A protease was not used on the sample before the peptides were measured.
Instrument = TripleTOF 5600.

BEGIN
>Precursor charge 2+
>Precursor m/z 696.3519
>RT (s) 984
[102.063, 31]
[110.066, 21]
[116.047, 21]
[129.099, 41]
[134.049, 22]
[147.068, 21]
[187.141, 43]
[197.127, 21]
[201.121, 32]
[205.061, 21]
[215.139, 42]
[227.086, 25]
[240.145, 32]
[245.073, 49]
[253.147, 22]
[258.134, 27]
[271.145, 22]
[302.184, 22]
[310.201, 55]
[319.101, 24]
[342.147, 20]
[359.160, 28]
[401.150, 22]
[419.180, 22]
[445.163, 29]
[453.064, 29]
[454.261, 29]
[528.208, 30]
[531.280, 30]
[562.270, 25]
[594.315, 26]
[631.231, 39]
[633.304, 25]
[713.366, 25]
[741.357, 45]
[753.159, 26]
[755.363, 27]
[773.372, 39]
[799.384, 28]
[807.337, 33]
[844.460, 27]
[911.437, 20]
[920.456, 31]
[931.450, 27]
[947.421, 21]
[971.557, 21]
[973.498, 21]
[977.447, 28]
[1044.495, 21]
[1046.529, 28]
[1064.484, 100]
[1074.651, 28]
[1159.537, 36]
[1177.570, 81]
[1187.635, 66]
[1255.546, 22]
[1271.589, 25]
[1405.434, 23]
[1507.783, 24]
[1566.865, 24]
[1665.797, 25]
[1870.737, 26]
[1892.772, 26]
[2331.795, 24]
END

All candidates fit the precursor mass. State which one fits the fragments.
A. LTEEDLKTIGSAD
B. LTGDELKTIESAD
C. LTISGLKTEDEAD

C: LTISGLKTEDEAD.

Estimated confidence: 99%
Interpreted peaks: 134.049 is y1 +D; 807.337 is y7; 920.456 is y8 +L; 977.447 is y9 +G; 1064.484 is y10 +S; 1177.570 is y11 +I; 215.139 is b2 +LT; 1187.635 is b11; 594.315 is b11^2; 1159.537 is y11-H2O; 197.127 is b2-H2O; 310.201 is b3-H2O; 454.261 is b5-H2O; 187.141 is a2; 445.163 is internal EDEA